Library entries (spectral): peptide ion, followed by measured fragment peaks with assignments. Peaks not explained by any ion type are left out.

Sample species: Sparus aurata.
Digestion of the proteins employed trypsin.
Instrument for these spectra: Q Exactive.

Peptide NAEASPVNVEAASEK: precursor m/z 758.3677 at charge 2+
115.086, 945 int. AA-CO
129.102, 2515 y1-H2O
130.086, 1055 y1-NH3
143.081, 607 int. AA
147.112, 1826 y1
158.092, 5601 a2
169.060, 1519 b2-NH3
173.091, 776 int. AE-CO
186.086, 8208 b2
201.086, 1582 int. AE
258.144, 726 y2-H2O
270.107, 673 int. EAS-H2O
272.122, 1036 int. AEA
276.153, 651 y2
288.117, 572 int. EAS
298.102, 1920 b3-NH3
311.169, 1537 int. PVN
315.128, 6465 b3
363.185, 746 y3
369.139, 907 b4-NH3
386.164, 1547 b4
410.237, 759 int. PVNV
434.222, 639 y4
473.196, 562 b5
505.259, 1974 y5
522.269, 1506 y10²⁺
565.784, 677 y11²⁺
634.300, 1899 y6
733.365, 1076 y7
749.848, 681 p-NH3²⁺
847.409, 2727 y8
946.476, 722 y9
1043.531, 10000 y10
1112.544, 623 y11-H2O
1130.565, 3931 y11
1201.598, 3589 y12
1330.640, 1875 y13
Estimated confidence: 0.99

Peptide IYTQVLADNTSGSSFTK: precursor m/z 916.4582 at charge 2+
129.101, 1831 y1-H2O
130.085, 687 y1-NH3
136.075, 4094 imm. Y
147.112, 1208 y1
185.127, 622 int. LA
200.138, 1006 int. QV-CO
212.101, 1228 int. TQ-H2O
213.158, 733 int. VL
216.096, 749 int. NT
228.133, 1162 int. QV
230.112, 6270 int. TQ
248.159, 1207 y2
249.158, 5161 a2
265.116, 1096 int. YT
277.153, 4385 b2
329.179, 2888 int. TQV
341.216, 1169 int. QVL
360.190, 814 b3-H2O
375.163, 1173 int. YTQ-H2O
377.217, 699 y3-H2O
378.200, 1119 b3
393.174, 1744 int. YTQ
395.226, 1129 y3
442.264, 718 int. TQVL
464.247, 683 y4-H2O
482.258, 1442 y4
488.247, 1534 b4-H2O
492.243, 1853 int. YTQV
506.259, 616 b4
577.332, 896 a5
587.316, 859 b5-H2O
605.327, 1567 b5
626.311, 2056 y6
713.341, 2108 y7
814.387, 1017 y8
928.432, 2576 y9
1026.439, 707 y10-NH3
1043.460, 3672 y10
1114.492, 8027 y11
1209.568, 1132 y12-H2O
1227.576, 10000 y12
1326.647, 4414 y13
1437.685, 686 b14
1454.703, 934 y14
1555.750, 1203 y15
Estimated confidence: 0.99